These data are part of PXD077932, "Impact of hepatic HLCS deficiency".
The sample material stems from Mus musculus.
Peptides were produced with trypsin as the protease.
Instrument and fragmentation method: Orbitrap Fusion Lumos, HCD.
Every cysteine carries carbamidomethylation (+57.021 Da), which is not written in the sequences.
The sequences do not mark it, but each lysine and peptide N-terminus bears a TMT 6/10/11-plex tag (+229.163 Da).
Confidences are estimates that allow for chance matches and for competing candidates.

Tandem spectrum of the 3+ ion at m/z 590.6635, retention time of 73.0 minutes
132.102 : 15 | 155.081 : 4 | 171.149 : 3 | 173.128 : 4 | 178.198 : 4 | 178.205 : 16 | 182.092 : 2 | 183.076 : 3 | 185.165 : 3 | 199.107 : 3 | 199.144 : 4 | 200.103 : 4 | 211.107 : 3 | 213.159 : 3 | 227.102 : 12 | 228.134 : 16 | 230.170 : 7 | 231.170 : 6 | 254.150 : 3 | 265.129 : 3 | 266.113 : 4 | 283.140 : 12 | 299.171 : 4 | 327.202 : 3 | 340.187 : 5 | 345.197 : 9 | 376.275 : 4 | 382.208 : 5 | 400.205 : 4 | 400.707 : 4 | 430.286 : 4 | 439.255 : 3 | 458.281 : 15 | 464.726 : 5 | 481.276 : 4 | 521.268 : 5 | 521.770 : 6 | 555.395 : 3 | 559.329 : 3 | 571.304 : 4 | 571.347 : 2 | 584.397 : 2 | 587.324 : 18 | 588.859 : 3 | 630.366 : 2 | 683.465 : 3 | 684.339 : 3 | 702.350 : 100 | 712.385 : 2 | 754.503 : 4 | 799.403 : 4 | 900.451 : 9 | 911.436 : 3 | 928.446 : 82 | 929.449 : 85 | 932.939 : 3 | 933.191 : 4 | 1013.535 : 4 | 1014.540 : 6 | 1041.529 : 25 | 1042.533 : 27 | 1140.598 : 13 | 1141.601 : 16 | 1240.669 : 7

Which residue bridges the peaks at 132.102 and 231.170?
The match is valine (V): gap 99.068, residue mass 99.068.

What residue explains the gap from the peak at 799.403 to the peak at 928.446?
Observed 129.043, residue mass 129.043, matched to glutamate (E).

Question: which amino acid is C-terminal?
L/I, leucine or isoleucine.

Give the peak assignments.
132.10: y(1) | 171.15: int(VV-CO) | 199.11: int(PE-CO) | 199.14: int(VV) | 200.10: int(QA) | 213.16: y(2)-H2O | 227.10: int(PE) | 228.13: int(VQ) | 230.17: whole tag | 231.17: y(2) | 299.17: int(VQA) | 327.20: int(VVQ) | 340.19: int(PEI) | 345.20: b(1) | 430.29: a(2) | 439.26: int(PEIV) | 458.28: b(2) | 559.33: a(3) | 587.32: b(3) | 684.34: b(4)-H2O | 702.35: b(4) | 799.40: b(5) | 900.45: a(6) | 928.45: b(6) | 929.45: b(6) M+1 | 1013.54: a(7) | 1041.53: b(7) | 1042.53: b(7) M+1 | 1140.60: b(8) | 1141.60: b(8) M+1

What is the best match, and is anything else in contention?
DIEDPEIVVQATVL (near certain, 99%)

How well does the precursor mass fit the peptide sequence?
Calculation gives m/z 590.6627, hence an error of +1.4 ppm.

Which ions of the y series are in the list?
y1 and y2.

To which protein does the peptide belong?
Pyridoxal kinase (Pdxk, Q8K183), residues 299 to 312.